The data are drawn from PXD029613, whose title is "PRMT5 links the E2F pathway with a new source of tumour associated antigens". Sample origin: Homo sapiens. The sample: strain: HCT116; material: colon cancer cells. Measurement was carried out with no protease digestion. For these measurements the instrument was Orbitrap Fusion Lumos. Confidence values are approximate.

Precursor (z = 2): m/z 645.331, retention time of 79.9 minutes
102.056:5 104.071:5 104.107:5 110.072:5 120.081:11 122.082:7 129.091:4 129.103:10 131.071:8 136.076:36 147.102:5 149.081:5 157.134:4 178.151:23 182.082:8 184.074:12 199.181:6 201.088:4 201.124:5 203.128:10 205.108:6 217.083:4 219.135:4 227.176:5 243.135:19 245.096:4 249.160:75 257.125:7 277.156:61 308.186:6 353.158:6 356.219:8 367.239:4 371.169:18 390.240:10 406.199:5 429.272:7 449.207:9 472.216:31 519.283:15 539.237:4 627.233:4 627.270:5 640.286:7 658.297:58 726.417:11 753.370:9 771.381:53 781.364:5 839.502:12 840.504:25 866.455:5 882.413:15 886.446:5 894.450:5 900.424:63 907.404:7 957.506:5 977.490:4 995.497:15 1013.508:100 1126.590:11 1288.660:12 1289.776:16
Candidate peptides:
#1 YLLELWTGGHT	99%
Mods: none | Calculated mass: 1288.6452 Da | Explained intensity: 68% | Cleavages seen: 8 of 10 | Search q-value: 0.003 | From protein: Semaphorin-3E (SEMA3E, O15041) | Location: 15-25 | Species: Homo sapiens
Annotated peaks: 102.056 -> y(1)-H2O | 110.072 -> imm H | 136.076 -> imm Y | 199.181 -> int. LL-CO | 227.176 -> int. LL | 243.135 -> int. LE | 249.160 -> a(2) | 257.125 -> y(2) | 277.156 -> b(2) | 353.158 -> y(4)-H2O | 356.219 -> int. LLE | 371.169 -> y(4) | 390.240 -> b(3) | 472.216 -> y(5) | 519.283 -> b(4) | 640.286 -> y(6)-H2O | 658.297 -> y(6) | 753.370 -> y(7)-H2O | 771.381 -> y(7) | 882.413 -> y(8)-H2O | 900.424 -> y(8) | 995.497 -> y(9)-H2O | 1013.508 -> y(9) | 1126.590 -> y(10)